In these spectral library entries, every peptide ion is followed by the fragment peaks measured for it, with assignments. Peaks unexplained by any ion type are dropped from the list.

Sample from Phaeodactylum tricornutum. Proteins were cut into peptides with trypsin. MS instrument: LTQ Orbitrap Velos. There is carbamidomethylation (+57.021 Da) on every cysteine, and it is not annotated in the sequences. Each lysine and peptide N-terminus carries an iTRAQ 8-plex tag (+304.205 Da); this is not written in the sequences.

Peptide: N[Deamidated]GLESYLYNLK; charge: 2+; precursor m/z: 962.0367
136.076: 40 [imm. Y]
243.133: 3 [internal LE]
277.155: 3 [internal YL]
278.113: 8 [internal YN]
305.211: 14 [cleaved tag]
391.197: 6 [internal LYN]
420.237: 100 [b1]
451.317: 33 [y1]
477.257: 12 [b2]
562.350: 6 [a3]
564.400: 13 [y2]
590.344: 11 [b3]
678.443: 11 [y3]
701.369: 3 [b4-H2O]
719.381: 14 [b4]
788.409: 17 [b5-H2O]
806.417: 17 [b5]
841.507: 9 [y4]
941.489: 9 [a6]
951.471: 13 [b6-H2O]
952.462: 4 [b6-NH3]
954.584: 2 [y5]
969.478: 24 [b6]
1054.563: 6 [a7]
1082.567: 18 [b7]
1245.616: 8 [b8]
1359.676: 5 [b9]
1503.852: 3 [y10]
Confidence: confident, 99%

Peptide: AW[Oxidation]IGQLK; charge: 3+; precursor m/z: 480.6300
101.071: 5 [imm. Q]
171.112: 3 [internal IG]
186.087: 17 [internal GQ]
282.704: 14 [y2^2+]
299.171: 9 [internal IGQ]
305.210: 7 [cleaved tag]
338.220: 3 [y3-NH3^2+]
366.730: 6 [y4-NH3^2+]
375.250: 3 [y4^2+]
376.251: 26 [b1]
451.317: 100 [y1]
474.628: 9 [p-H2O^3+]
560.310: 5 [b2-H2O]
564.400: 77 [y2]
578.319: 87 [b2]
675.436: 4 [y3-NH3]
691.395: 74 [b3]
692.470: 12 [y3]
732.453: 17 [y4-NH3]
748.422: 23 [b4]
749.484: 41 [y4]
858.482: 4 [b5-H2O]
862.577: 3 [y5]
876.486: 63 [b5]
Confidence: fairly confident, 90%

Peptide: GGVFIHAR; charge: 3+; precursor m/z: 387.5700
110.071: 12 [imm. H]
157.096: 12 [internal GV]
175.119: 22 [y1]
192.111: 26 [y3^2+]
246.156: 23 [y2]
248.654: 21 [y4^2+]
305.210: 9 [cleaved tag]
322.187: 34 [y5^2+]
362.228: 9 [b1]
383.216: 100 [y3]
419.252: 73 [b2]
490.329: 16 [a3]
496.298: 57 [y4]
518.319: 98 [b3]
643.368: 40 [y5]
665.390: 49 [b4]
Confidence: confident, 99%